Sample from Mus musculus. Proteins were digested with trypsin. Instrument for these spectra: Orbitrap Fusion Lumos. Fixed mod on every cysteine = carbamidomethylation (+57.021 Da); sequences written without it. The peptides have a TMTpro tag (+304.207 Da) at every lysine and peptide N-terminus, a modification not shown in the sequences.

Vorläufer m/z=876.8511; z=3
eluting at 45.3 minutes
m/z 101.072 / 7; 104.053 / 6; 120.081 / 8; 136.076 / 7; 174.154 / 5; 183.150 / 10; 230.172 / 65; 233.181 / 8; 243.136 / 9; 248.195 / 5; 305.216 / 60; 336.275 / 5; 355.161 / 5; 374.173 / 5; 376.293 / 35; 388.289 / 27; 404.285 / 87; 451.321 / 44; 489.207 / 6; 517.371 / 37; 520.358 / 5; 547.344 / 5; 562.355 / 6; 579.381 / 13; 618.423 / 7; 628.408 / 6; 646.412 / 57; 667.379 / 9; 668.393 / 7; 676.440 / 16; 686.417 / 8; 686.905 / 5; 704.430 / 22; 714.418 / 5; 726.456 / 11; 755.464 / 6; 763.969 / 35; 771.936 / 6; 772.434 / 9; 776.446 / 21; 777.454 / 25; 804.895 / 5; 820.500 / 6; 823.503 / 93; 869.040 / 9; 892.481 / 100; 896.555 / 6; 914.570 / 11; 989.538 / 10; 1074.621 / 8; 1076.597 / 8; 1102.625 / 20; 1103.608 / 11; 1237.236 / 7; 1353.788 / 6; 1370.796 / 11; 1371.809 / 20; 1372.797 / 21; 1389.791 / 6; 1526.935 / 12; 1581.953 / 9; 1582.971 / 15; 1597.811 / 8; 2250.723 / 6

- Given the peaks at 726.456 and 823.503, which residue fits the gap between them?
  Observed 97.047, residue mass 97.053, matched to proline (P).

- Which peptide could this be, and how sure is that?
  VLEMDPLPSSKPFQK
ID confidence: 0.99

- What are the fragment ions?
  imm Q at 101.072, imm M at 104.053, imm F at 120.081, int(LE) at 243.136, cleaved tag at 305.216, a1 at 376.293, b1 at 404.285, y1 at 451.321, int(LEMD) at 489.207, b2 at 517.371, y2-NH3 at 562.355, y2 at 579.381, a3 at 618.423, y5(2+) at 628.408, b3 at 646.412, int(PSSK) at 704.430, y3 at 726.456, y8-NH3(2+) at 755.464, y8(2+) at 763.969, b4 at 777.454, y9(2+) at 820.500, y4 at 823.503, y10(2+) at 869.040, b5 at 892.481, int(PLPSSK) at 914.570, b6 at 989.538, a7 at 1074.621, b7 at 1102.625, y8 at 1526.935